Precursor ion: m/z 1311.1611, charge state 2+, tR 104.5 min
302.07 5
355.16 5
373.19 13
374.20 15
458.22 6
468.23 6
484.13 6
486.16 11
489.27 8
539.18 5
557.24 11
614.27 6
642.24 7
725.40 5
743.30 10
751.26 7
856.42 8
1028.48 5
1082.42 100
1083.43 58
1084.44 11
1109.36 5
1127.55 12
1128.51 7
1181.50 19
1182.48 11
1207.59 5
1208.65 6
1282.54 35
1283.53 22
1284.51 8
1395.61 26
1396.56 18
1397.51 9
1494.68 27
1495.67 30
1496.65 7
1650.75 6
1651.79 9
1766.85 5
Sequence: ATEALAGELDGVVITVPAYFDDAQR - near certain
Modifications: none | Mass error: +2.1 ppm | Share of listed intensity explained: 88% | Bonds covered: 17 of 24 | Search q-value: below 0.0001 | Neutral mass: 2620.308 Da | Residues whose order the peaks leave open: A1-E3, P17-Y19, F20-D21, A23-R25
Ions assigned: 374.20 (y(3)), 489.27 (y(4)), 751.26 (y(6)), 1082.42 (y(9)), 1181.50 (y(10)), 1282.54 (y(11)), 1395.61 (y(12)), 1494.68 (y(13)), 1650.75 (y(15)), 302.07 (b(3)), 373.19 (b(4)), 486.16 (b(5)), 557.24 (b(6)), 614.27 (b(7)), 743.30 (b(8)), 856.42 (b(9)), 1028.48 (b(11)), 1127.55 (b(12)), 355.16 (b(4)-18), 468.23 (b(5)-18), 539.18 (b(6)-18), 725.40 (b(8)-18), 1109.36 (b(12)-18), 1208.65 (b(13)-18), 458.22 (a(5)), 1083.43 (y(9) isotope), 1128.51 (b(12) isotope), 1182.48 (y(10) isotope), 1283.53 (y(11) isotope), 1396.56 (y(12) isotope), 1495.67 (y(13) isotope)

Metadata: The sample was digested using trypsin. The peptide ions were fragmented by HCD; the mass spectrometer was Orbitrap Fusion. Fragments were measured at unit resolution, so match them within 0.5 m/z.